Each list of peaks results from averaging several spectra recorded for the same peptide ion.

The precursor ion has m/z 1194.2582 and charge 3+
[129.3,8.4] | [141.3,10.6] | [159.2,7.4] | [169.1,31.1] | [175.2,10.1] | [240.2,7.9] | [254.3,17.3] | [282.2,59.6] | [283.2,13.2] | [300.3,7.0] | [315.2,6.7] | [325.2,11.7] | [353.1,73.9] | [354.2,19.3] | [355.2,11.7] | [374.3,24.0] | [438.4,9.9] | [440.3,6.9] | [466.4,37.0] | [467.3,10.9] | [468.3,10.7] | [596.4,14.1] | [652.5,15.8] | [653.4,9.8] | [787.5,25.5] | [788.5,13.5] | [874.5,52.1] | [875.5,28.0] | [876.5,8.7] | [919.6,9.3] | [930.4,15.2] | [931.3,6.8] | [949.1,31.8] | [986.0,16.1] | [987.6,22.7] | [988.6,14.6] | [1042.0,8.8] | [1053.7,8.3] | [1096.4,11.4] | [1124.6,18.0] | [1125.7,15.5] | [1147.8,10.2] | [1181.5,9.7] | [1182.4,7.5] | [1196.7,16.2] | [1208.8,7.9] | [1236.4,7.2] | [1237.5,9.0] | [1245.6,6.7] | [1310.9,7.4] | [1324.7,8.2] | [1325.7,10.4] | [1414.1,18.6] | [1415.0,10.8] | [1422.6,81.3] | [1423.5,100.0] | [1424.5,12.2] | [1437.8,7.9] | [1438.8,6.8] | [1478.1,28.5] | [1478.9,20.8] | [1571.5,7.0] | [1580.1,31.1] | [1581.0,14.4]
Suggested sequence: AAPAIWQPQEQGLHEIC(cam)TLLEAHISPNSDQAR
Estimated probability: 90%
Modified residues: carbamidomethylation on C17
Monoisotopic mass: 3579.7529 Da
Intensity explained: 32%
Bond coverage: 13 of 31
Ions assigned:
  1422.6 y25^2+
  874.5 y8
  875.5 y8 iso1
  787.5 y7
  374.3 y3
  987.6 y9
  1124.6 y10
  1125.7 y10 iso1
  988.6 y9 iso1
  788.5 y7 iso1
  1096.4 y19^2+
  175.2 y1
  1181.5 y21^2+
  1324.7 y12
  1437.8 y13
  240.2 b3
  159.2 imm(W)
  1236.4 y22-18^2+
  1438.8 y13 iso1
  1245.6 y22^2+

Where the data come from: The sample material stems from Zea mays. Acquired with HCD fragmentation. Low-resolution MS/MS; allow 0.5 m/z on fragment masses.